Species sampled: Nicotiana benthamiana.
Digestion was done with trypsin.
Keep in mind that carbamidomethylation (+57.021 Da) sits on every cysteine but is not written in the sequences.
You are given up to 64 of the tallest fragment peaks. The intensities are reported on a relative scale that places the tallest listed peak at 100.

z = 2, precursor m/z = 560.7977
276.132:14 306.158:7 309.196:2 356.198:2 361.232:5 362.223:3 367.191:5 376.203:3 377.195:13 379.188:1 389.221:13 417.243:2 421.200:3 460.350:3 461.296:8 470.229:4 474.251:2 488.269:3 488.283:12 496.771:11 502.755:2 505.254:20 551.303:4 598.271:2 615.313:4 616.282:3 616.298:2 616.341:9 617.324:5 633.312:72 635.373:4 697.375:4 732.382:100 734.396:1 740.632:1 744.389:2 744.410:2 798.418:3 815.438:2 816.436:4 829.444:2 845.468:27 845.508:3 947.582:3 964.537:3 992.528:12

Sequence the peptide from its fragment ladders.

Precursor m/z 560.7977, charge 2+, neutral mass 1119.581 Da.

y ions, from the C-terminus, starting at water plus a proton (19.018):
y2 306.158: +287.140 = maybe M + R, or T + W; order not shown
y3 377.195: +71.037 = A
y4 505.254: +128.059 = Q
y5 633.312: +128.058 = Q
y6 732.382: +99.070 = V
y7 845.468: +113.086 = L/I
y8 992.528: +147.060 = F
The gap from the last y ion to the whole peptide (MH+) is 128.06, which corresponds to maybe Q, or A + G; order not shown

b series read N-terminus first; origin at a proton (1.007):
b? 276.132: +275.125 = maybe F + Q, or K + M(+15.99); order not shown
b? 389.221: +113.089 = L/I
b? 488.283: +99.062 = V
b? 616.341: +128.058 = Q
b? 744.410: +128.069 = Q
b? 815.438: +71.028 = A
Delta mass, final b ion to full peptide (MH+ minus water): 287.14 = maybe M + R, or T + W; order not shown

Partial sequence: {128.06}FLVQQA{287.140}. Leu and Ile weigh the same, so both are written L.

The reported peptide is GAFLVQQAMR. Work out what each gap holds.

The gap of 128.06 is GA, calculated 128.059.
The gap of 287.140 is MR, calculated 287.142.
Calculated mass 1119.586 Da; observed 1119.581 Da.

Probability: 99%
Explained peaks: 306.158 y2, 377.195 y3, 505.254 y4, 633.312 y5, 732.382 y6, 845.468 y7, 992.528 y8, 496.771 y8 2+, 276.132 b3, 389.221 b4, 488.283 b5, 616.341 b6, 744.410 b7, 815.438 b8, 616.282 y5-NH3, 798.418 b8-NH3